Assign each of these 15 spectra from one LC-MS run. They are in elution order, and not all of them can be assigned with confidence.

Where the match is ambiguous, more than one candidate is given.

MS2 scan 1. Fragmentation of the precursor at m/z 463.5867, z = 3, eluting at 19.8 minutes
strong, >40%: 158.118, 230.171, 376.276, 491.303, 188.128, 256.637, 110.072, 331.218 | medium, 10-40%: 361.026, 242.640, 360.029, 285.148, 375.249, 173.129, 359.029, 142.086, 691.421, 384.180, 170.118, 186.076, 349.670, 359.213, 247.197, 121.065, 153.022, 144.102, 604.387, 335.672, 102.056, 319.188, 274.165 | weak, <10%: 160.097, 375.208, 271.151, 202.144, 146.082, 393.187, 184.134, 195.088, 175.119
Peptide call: [TMT6plex]-EH[Oxidation]GESLDK[TMT6plex], probability 75%
Fragment assignments: y1 376.276 | y2 491.303 | y3 604.387 | y4 691.421 | b1 359.213 | b2++ 256.637 | b3++ 285.148 | b4++ 349.670 | b5++ 393.187 | b5-H2O++ 384.180 | a1 331.218 | imm(E) 102.056 | imm(H) 110.072 | intact tag 230.171

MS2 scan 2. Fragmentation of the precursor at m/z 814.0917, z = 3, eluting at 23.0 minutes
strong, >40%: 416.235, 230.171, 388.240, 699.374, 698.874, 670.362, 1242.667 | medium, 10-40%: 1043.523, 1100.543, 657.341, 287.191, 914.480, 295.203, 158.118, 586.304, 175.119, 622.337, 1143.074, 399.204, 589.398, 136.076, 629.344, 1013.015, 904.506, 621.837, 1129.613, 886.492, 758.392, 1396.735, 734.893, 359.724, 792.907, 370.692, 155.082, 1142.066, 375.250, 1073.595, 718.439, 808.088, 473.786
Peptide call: unidentified

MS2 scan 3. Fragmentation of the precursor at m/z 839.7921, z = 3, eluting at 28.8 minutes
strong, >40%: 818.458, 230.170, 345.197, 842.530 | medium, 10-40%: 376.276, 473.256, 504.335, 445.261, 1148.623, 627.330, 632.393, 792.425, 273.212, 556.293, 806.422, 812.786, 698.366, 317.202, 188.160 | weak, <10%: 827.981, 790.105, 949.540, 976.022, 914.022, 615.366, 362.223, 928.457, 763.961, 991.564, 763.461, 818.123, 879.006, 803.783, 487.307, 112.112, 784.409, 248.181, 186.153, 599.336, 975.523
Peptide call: [TMT6plex]-DQM[Oxidation]AATEQD[Dehydrated]K[TMT6plex]TPLQQK[TMT6plex], probability 75%; [TMT6plex]-DQM[Oxidation]AATEQDK[TMT6plex]T[Dehydrated]PLQQK[TMT6plex], probability 10%
Protein's organism: Mus musculus
Fragment assignments for the leading candidate: y1 376.276 | y2 504.335 | y3 632.393 | y5 842.530 | y9++ 763.461 | y10++ 827.981 | y12++ 914.022 | y13++ 949.540 | b1 345.197 | b2 473.256 | y2-NH3 487.307 | y3-NH3 615.366 | b3-CH4SO 556.293 | b4-CH4SO 627.330 | b5-CH4SO 698.366 | b7-CH4SO 928.457 | a1 317.202 | a2 445.261 | p-CH4SO+++ 818.458 | intact tag 230.170 | y9++ iso1 763.961

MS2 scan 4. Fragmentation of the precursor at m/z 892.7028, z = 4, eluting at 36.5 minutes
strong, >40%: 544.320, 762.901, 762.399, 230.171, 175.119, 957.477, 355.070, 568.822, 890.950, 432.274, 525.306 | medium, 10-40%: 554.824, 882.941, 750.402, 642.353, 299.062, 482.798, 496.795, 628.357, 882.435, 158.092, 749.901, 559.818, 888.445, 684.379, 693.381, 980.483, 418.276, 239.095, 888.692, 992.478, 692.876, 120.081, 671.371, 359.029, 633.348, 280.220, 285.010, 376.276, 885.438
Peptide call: [TMT6plex]-K[TMT6plex]FEEGSFTNSSDQEPE[Methyl]GLRPSGGDVQAAR, probability 35%
Fragment assignments: y1 175.119 | y5 544.320 | y10 957.477 | y15++ 762.399 | y17++ 890.950 | b3++ 432.274 | b4++ 496.795 | b5++ 525.306 | b6++ 568.822 | b7++ 642.353 | b8++ 692.876 | b9++ 749.901 | y1-NH3 158.092 | y17-NH3++ 882.435 | b6-H2O++ 559.818 | b7-H2O++ 633.348 | b12-H2O++ 885.438 | p-NH3++++ 888.445 | imm(F) 120.081 | intact tag 230.171 | b8++ iso1 693.381 | b9++ iso1 750.402 | y15++ iso1 762.901 | y17-NH3++ iso1 882.941 | p-NH3++++ iso1 888.692

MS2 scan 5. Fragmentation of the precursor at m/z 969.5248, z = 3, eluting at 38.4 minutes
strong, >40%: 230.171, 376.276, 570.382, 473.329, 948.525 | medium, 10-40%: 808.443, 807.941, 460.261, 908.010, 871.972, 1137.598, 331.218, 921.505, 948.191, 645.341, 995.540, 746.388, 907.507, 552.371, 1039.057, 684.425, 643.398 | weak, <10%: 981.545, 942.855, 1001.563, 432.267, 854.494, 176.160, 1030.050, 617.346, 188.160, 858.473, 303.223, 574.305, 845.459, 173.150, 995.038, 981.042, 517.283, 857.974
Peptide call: [TMT6plex]-TEGGATVTVK[TMT6plex]DD[Dehydrated]QVFSM[Oxidation]NPPK[TMT6plex], probability 45%; [TMT6plex]-TEGGATVTVK[TMT6plex]D[Dehydrated]DQVFSM[Oxidation]NPPK[TMT6plex], probability 40%
Protein's organism: Mus musculus
Fragment assignments for the leading candidate: y1 376.276 | y2 473.329 | y3 570.382 | y4 684.425 | y13++ 981.042 | b1 331.218 | b2 460.261 | b3 517.283 | b4 574.305 | b5 645.341 | b6 746.388 | b7 845.459 | b12++ 807.941 | b13++ 871.972 | b14++ 921.505 | b15++ 995.038 | y3-H2O 552.371 | y6-CH4SO 854.494 | y7-CH4SO 1001.563 | b16-NH3++ 1030.050 | a1 303.223 | a2 432.267 | a5 617.346 | p-CH4SO+++ 948.191 | intact tag 230.171 | b12++ iso1 808.443 | p-CH4SO+++ iso1 948.525 | y13++ iso1 981.545 | b15++ iso1 995.540

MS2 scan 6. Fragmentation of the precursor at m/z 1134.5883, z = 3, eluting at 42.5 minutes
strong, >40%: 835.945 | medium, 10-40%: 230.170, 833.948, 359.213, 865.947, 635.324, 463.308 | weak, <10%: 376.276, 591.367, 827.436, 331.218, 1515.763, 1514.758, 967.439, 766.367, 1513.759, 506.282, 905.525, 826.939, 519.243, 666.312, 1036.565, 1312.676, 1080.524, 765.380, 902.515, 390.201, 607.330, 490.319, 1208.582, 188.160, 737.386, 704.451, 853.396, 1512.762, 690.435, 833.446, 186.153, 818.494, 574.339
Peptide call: [TMT6plex]-EFEMSNLQSK[TMT6plex]IEDEQALGM[Oxidation]QLQK[TMT6plex] at M+2, probability 25%; [TMT6plex]-EFEMSNLQSK[TMT6plex]IEDEQ[Deamidated]ALGM[Oxidation]QLQK[TMT6plex] at M+1, probability 20%; [TMT6plex]-EFEMSNLQSK[TMT6plex]IEDEQALGM[Oxidation]Q[Deamidated]LQK[TMT6plex] at M+1, probability 20%; [TMT6plex]-EFEMSNLQSK[TMT6plex]IEDEQALGM[Oxidation]QLQ[Deamidated]K[TMT6plex] at M+1, probability 20%
Fragment assignments for the leading candidate: y1 376.276 | b1 359.213 | b2 506.282 | b3 635.324 | b4 766.367 | b5 853.396 | b6 967.439 | b7 1080.524 | b8 1208.582 | b10++ 826.939 | b22++ 1512.762 | y13-NH3++ 865.947 | a1 331.218 | a3 607.330 | intact tag 230.170 | b10++ iso1 827.436

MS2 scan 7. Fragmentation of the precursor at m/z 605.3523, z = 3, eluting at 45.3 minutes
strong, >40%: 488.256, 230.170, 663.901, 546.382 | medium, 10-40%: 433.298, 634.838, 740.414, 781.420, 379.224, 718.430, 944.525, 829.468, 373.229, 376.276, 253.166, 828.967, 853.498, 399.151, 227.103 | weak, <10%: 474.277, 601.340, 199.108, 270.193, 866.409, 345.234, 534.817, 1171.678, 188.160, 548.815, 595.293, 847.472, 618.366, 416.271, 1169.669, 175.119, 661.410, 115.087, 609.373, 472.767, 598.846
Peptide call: [TMT6plex]-E[Methyl]DLRLPEGDLGK[TMT6plex], probability 90%
PTMs: a TMT 6/10/11-plex tag on the N-terminus, methylation on E1 and a TMT 6/10/11-plex tag on K12; Matched intensity: 82%; Protein's organism: Mus musculus
Fragment assignments: y1 376.276 | y2 433.298 | y3 546.382 | y4 661.410 | y5 718.430 | y6 847.472 | y7 944.525 | y7++ 472.767 | y10++ 663.901 | b1 373.229 | b2 488.256 | b3 601.340 | b4++ 379.224 | b7++ 548.815 | b9++ 634.838 | y2-NH3 416.271 | y6-H2O 829.468 | y9-NH3++ 598.846 | b4-NH3 740.414 | b5-NH3 853.498 | a1 345.234 | int(PE-CO) 199.108 | int(PE) 227.103 | int(LR) 270.193 | int(PEGD) 399.151 | intact tag 230.170

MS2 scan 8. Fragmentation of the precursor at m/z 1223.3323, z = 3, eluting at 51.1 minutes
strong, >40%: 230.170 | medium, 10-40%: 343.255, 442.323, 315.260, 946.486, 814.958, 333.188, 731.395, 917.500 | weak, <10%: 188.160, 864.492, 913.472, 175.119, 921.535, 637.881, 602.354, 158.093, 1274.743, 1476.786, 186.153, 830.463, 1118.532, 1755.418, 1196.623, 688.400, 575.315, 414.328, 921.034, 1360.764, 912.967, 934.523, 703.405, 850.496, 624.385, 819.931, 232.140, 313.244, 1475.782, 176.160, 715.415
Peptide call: [TMT6plex]-LVC[Carbamidomethyl]EVSK[TMT6plex]PGAEVIWYK[TMT6plex]GDEEIIETGR at M+3, probability 90%
PTMs: a TMT 6/10/11-plex tag on the N-terminus, carbamidomethylation on C3, a TMT 6/10/11-plex tag on K7 and a TMT 6/10/11-plex tag on K16; Matched intensity: 87%; Protein's organism: Mus musculus
Fragment assignments: y1 175.119 | y2 232.140 | y3 333.188 | y5 575.315 | y6 688.400 | y8 946.486 | y10 1118.532 | y11 1475.782 | y12++ 819.931 | y13++ 912.967 | b1 343.255 | b2 442.323 | b3 602.354 | b4 731.395 | b5 830.463 | b6 917.500 | b7++ 637.881 | b11++ 814.958 | b12++ 864.492 | b13++ 921.034 | y1-NH3 158.093 | a1 315.260 | a2 414.328 | a4 703.405 | intact tag 230.170 | y13++ iso1 913.472 | b13++ iso1 921.535 | y11 iso1 1476.786

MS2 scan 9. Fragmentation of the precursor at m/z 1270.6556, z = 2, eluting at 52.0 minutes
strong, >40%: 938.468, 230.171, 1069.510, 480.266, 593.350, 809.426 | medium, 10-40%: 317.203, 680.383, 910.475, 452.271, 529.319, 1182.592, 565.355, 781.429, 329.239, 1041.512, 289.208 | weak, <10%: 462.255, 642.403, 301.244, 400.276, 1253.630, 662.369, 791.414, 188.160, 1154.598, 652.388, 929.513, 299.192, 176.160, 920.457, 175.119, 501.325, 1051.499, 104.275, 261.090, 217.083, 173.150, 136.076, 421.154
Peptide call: [TMT6plex]-VAEITGEIQQYQNQPYC[Carbamidomethyl]LR at M+1, probability 70%
Fragment assignments: y1 175.119 | b1 329.239 | b2 400.276 | b3 529.319 | b4 642.403 | b7 929.513 | a1 301.244 | a3 501.325 | imm(Y) 136.076 | intact tag 230.171

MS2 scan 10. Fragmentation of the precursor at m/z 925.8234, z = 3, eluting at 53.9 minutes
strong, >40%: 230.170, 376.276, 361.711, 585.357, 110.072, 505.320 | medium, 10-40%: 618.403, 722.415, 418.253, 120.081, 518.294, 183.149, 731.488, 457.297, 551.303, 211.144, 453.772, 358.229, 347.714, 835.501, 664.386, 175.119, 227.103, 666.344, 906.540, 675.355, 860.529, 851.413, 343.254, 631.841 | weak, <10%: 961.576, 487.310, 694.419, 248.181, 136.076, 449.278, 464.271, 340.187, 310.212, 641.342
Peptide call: [TMT6plex]-QVQHLAETGSSMSDLTELLEK[TMT6plex] at M+1, probability 90%
PTMs: a TMT 6/10/11-plex tag on the N-terminus and a TMT 6/10/11-plex tag on K21; Matched intensity: 73%; Protein's organism: Mus musculus
Fragment assignments: y1 376.276 | y2 505.320 | y3 618.403 | y4 731.488 | y5 860.529 | y6 961.576 | b1 358.229 | b2 457.297 | b3 585.357 | b4 722.415 | b4++ 361.711 | b5 835.501 | b5++ 418.253 | b6 906.540 | b6++ 453.772 | b7++ 518.294 | y2-H2O 487.310 | b10-H2O++ 631.841 | b11-H2O++ 675.355 | a4 694.419 | imm(H) 110.072 | intact tag 230.170

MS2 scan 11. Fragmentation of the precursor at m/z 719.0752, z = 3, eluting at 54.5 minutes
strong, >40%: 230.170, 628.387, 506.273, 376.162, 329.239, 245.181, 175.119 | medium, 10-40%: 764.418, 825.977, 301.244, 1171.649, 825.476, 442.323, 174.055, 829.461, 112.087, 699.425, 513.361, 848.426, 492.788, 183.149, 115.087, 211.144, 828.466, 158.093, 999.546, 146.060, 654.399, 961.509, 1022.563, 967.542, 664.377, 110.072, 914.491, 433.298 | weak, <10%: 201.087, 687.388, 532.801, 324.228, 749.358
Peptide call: [TMT6plex]-VLADAERPLLVQDLW[Dioxidation]R, probability 90%
PTMs: a TMT 6/10/11-plex tag on the N-terminus and dioxidation on W15; Matched intensity: 81%; Protein's organism: Mus musculus
Fragment assignments: y1 175.119 | y3 506.273 | y5 749.358 | y6 848.426 | y7 961.509 | y9 1171.649 | y10++ 664.377 | y12++ 764.418 | b1 329.239 | b2 442.323 | b3 513.361 | b4 628.387 | b5 699.425 | b6 828.466 | b7++ 492.788 | b10++ 654.399 | b13++ 825.476 | y1-NH3 158.093 | y2-NH3 376.162 | b7-NH3 967.542 | b8-NH3++ 532.801 | a1 301.244 | int(PL-CO) 183.149 | int(AE) 201.087 | int(PL) 211.144 | int(PLL) 324.228 | imm(R-NH3) 112.087 | intact tag 230.170 | b13++ iso1 825.977

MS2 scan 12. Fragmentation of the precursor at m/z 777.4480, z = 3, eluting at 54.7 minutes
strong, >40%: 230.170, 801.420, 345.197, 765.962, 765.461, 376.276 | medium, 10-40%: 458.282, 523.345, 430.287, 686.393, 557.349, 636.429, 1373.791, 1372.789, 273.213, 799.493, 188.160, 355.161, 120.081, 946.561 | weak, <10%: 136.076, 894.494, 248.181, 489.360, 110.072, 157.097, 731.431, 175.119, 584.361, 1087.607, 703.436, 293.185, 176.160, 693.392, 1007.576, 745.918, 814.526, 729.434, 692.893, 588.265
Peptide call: unknown

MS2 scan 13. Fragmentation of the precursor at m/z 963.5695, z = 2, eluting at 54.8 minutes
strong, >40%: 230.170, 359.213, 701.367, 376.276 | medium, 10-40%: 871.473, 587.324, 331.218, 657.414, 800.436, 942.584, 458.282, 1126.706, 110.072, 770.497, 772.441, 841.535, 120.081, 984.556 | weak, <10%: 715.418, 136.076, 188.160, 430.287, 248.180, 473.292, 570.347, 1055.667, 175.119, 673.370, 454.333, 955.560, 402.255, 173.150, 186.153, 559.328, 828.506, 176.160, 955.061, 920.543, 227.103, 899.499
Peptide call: [TMT6plex]-EVENVAITALE[Dehydrated]GLK[TMT6plex], probability 85%
PTMs: a TMT 6/10/11-plex tag on the N-terminus, dehydration on E11 and a TMT 6/10/11-plex tag on K14; Matched intensity: 79%; Protein's organism: Mus musculus
Fragment assignments: y1 376.276 | y4 657.414 | y5 770.497 | y6 841.535 | y7 942.584 | y8 1055.667 | y9 1126.706 | b1 359.213 | b2 458.282 | b3 587.324 | b4 701.367 | b5 800.436 | b6 871.473 | b7 984.556 | a1 331.218 | a2 430.287 | a3 559.328 | a4 673.370 | a5 772.441 | p-NH3++ 955.061 | intact tag 230.170 | p-NH3++ iso1 955.560

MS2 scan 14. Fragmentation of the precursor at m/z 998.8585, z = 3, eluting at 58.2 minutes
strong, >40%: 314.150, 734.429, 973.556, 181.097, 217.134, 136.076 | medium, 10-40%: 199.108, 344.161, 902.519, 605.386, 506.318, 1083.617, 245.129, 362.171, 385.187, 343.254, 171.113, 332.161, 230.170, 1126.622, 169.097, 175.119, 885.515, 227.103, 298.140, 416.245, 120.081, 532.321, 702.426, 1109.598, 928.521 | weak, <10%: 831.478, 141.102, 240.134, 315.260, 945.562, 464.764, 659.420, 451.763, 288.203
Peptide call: [TMT6plex]-LYVEPAAPFSAPTYMPTPEAVSRIR at M+2, probability 90%
PTMs: a TMT 6/10/11-plex tag on the N-terminus; Matched intensity: 60%; Protein's organism: Mus musculus
Fragment assignments: y1 175.119 | y2 288.203 | b1 343.254 | b2 506.318 | b3 605.386 | b4 734.429 | b5 831.478 | b6 902.519 | b7 973.556 | a1 315.260 | a7 945.562 | int(PAA) 240.134 | int(EPA) 298.140 | int(PFS-H2O) 314.150 | int(PFS) 332.161 | int(PTY-H2O) 344.161 | int(PTY) 362.171 | imm(F) 120.081 | imm(Y) 136.076 | intact tag 230.170

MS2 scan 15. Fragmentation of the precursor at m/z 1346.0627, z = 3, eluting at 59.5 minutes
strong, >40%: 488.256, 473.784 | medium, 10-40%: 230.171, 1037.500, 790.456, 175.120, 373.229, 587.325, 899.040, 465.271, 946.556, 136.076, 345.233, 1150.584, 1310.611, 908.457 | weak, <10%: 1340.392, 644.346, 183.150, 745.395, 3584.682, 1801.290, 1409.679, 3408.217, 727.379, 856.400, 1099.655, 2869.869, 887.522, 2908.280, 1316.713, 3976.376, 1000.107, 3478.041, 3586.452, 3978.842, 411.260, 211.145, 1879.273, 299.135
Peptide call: [TMT6plex]-E[Methyl]DVGTYELC[Carbamidomethyl]VSNTAGSITVPITVIVLDRPGPPGPIR, probability 40%
Fragment assignments: y1 175.120 | y8 790.456 | y9 946.556 | y9++ 473.784 | y17++ 899.040 | b1 373.229 | b2 488.256 | b3 587.325 | b4 644.346 | b5 745.395 | b6 908.457 | b7 1037.500 | b8 1150.584 | b9 1310.611 | b10 1409.679 | y9-NH3++ 465.271 | b5-H2O 727.379 | a1 345.233 | p-NH3+++ 1340.392 | int(PI-CO) 183.150 | int(PI) 211.145 | int(ITVP) 411.260 | imm(Y) 136.076 | intact tag 230.171

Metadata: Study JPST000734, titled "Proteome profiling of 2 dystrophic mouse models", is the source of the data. Organism of origin: Mus musculus. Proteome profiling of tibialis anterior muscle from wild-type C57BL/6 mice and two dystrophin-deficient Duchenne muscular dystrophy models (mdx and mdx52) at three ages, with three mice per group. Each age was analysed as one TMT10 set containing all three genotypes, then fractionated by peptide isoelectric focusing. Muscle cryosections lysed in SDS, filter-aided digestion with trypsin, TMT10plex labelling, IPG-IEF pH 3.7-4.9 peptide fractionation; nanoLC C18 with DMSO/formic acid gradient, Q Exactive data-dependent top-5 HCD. Sample conditions: strain: C57BL/6 background; material: tibialis anterior muscle; health: mixed: healthy and Duchenne muscular dystrophy models; multiplexed genotypes: wild type, mdx, mdx52 (3 mice each); fraction: IEF fraction 47. Proteins were proteolysed with trypsin. Note that the data were acquired on Q Exactive with HCD fragmentation.